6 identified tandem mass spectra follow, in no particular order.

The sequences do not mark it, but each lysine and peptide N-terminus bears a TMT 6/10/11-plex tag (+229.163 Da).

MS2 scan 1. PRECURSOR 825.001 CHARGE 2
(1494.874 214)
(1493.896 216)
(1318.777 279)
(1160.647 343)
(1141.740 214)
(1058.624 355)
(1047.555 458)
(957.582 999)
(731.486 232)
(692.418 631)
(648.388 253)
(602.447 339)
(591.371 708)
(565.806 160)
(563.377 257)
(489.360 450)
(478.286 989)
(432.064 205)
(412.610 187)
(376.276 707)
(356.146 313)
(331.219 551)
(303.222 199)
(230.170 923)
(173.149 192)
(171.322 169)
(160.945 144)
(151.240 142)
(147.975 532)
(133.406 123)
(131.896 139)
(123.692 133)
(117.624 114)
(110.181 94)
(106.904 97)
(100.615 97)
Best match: TFITPEELIK
Match probability: 0.99
Monoisotopic mass: 1647.9853 Da
Explained intensity: 72%
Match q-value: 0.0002
Fragment ions: 230.170 is tag ion; 303.222 is a1; 331.219 is b1; 356.146 is internal PEE; 376.276 is y1; 478.286 is b2; 489.360 is y2; 563.377 is a3; 591.371 is b3; 602.447 is y3; 692.418 is b4; 731.486 is y4; 957.582 is y6; 1047.555 is b7; 1058.624 is y7; 1160.647 is b8; 1318.777 is y9

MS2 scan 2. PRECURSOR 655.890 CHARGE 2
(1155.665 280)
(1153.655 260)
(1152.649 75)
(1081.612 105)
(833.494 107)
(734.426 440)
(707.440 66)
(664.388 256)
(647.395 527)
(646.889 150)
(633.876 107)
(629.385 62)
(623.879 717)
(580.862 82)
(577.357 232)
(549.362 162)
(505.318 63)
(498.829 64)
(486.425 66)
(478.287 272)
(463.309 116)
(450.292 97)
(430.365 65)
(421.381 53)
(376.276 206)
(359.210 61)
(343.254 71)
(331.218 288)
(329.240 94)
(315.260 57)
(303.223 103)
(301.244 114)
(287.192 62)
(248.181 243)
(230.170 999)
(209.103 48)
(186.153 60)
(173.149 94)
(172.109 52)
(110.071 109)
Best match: TFVSPSSK
Match probability: 0.99
Monoisotopic mass: 1309.7647 Da
Explained intensity: 57%
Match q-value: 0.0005
Fragment ions: 230.170 is tag ion; 303.223 is a1; 331.218 is b1; 376.276 is y1; 450.292 is a2; 463.309 is y2; 478.287 is b2; 549.362 is a3; 577.357 is b3; 629.385 is y4-H2O; 646.889 is precursor-H2O++; 647.395 is y4; 664.388 is b4; 734.426 is y5; 833.494 is y6

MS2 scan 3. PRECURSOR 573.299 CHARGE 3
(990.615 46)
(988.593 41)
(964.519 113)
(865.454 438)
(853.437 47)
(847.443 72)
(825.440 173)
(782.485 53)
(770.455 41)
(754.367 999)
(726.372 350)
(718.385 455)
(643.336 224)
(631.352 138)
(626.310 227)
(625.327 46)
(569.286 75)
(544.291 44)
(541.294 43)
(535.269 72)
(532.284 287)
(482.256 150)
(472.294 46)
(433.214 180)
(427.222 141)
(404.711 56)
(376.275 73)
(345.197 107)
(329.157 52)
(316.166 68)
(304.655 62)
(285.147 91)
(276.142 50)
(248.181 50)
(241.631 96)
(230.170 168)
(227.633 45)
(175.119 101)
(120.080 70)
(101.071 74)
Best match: DHSGQVFSVVSNGR
Match probability: 0.99
Monoisotopic mass: 1716.8746 Da
Explained intensity: 89%
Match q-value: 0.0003
Fragment ions: 101.071 is imm Q; 120.080 is imm F; 175.119 is y1; 230.170 is tag ion; 241.631 is b2++; 276.142 is b3-H2O++; 285.147 is b3++; 304.655 is b4-H2O++; 329.157 is y3-NH3; 345.197 is b1; 427.222 is b6++; 433.214 is y4; 482.256 is b2; 532.284 is y5; 535.269 is b8-H2O++; 541.294 is a3; 569.286 is b3; 626.310 is b4; 631.352 is y6; 643.336 is b10++; 718.385 is y7; 726.372 is a5; 754.367 is b5; 825.440 is a6; 847.443 is y8-H2O; 853.437 is b6; 865.454 is y8; 964.519 is y9

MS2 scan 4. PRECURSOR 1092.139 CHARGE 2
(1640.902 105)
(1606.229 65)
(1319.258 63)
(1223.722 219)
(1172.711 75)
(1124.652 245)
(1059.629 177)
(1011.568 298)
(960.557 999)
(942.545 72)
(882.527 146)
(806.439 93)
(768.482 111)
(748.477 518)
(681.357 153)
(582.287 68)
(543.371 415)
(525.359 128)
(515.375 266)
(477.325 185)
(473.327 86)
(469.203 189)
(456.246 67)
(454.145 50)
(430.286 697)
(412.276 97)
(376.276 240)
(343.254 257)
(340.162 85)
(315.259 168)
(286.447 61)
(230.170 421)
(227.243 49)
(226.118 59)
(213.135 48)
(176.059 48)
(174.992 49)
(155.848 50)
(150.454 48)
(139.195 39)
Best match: LSLPQNEIVPDGTLTK
Match probability: 0.99
Monoisotopic mass: 2182.2615 Da
Explained intensity: 90%
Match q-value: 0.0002
Fragment ions: 226.118 is internal PQ; 230.170 is tag ion; 315.259 is a1; 340.162 is internal PQN; 343.254 is b1; 376.276 is y1; 412.276 is b2-H2O; 430.286 is b2; 456.246 is internal NEIV; 469.203 is internal PQNE; 477.325 is y2; 515.375 is a3; 525.359 is b3-H2O; 543.371 is b3; 582.287 is internal PQNEI; 681.357 is internal PQNEIV; 748.477 is y5; 768.482 is b5; 882.527 is b6; 942.545 is y7-H2O; 960.557 is y7; 1011.568 is b7; 1059.629 is y8; 1124.652 is b8; 1172.711 is y9; 1223.722 is b9; 1640.902 is y13

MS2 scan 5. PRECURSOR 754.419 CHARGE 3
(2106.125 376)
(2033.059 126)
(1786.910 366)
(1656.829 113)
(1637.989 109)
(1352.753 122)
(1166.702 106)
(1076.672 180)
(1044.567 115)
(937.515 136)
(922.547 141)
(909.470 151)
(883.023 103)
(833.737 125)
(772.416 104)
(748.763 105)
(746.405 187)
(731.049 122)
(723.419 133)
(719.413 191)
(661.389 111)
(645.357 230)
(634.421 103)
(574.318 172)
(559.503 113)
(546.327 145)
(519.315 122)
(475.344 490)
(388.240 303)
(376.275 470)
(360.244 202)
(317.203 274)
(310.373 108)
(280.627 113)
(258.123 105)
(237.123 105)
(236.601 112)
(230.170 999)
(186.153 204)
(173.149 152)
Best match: SAWATYFEKEDVK
Match probability: 0.99
Monoisotopic mass: 2260.2348 Da
Explained intensity: 59%
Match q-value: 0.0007
Fragment ions: 230.170 is tag ion; 258.123 is internal AW; 317.203 is b1; 360.244 is a2; 376.275 is y1; 388.240 is b2; 475.344 is y2; 546.327 is a3; 574.318 is b3; 645.357 is b4; 719.413 is y4; 746.405 is b5; 909.470 is b6; 937.515 is y11++; 1076.672 is y5; 1786.910 is b11

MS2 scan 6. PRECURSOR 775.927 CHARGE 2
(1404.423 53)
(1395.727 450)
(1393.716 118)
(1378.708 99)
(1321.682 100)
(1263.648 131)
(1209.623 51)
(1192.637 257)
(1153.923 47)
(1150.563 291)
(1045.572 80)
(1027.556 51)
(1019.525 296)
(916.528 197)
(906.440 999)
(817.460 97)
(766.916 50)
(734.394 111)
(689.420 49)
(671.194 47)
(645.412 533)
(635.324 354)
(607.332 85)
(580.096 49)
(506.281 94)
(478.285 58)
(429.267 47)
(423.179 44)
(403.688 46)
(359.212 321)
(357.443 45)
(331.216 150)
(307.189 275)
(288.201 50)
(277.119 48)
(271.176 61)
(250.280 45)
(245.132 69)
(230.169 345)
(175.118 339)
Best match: EFEVGDIMLIR
Match probability: 0.99
Monoisotopic mass: 1549.8377 Da
Explained intensity: 76%
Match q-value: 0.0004
Fragment ions: 175.118 is y1; 230.169 is tag ion; 245.132 is internal IM; 271.176 is y2-NH3; 277.119 is internal FE; 288.201 is y2; 331.216 is a1; 359.212 is b1; 478.285 is a2; 506.281 is b2; 607.332 is a3; 635.324 is b3; 645.412 is y5; 734.394 is b4; 766.916 is precursor-H2O++; 817.460 is y7; 906.440 is b6; 916.528 is y8; 1019.525 is b7; 1027.556 is y9-H2O; 1045.572 is y9; 1150.563 is b8; 1192.637 is y10; 1263.648 is b9

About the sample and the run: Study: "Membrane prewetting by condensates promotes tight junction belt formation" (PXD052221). Biological source: Canis lupus familiaris. Digestion: trypsin. Spectra were acquired on Orbitrap Fusion Lumos.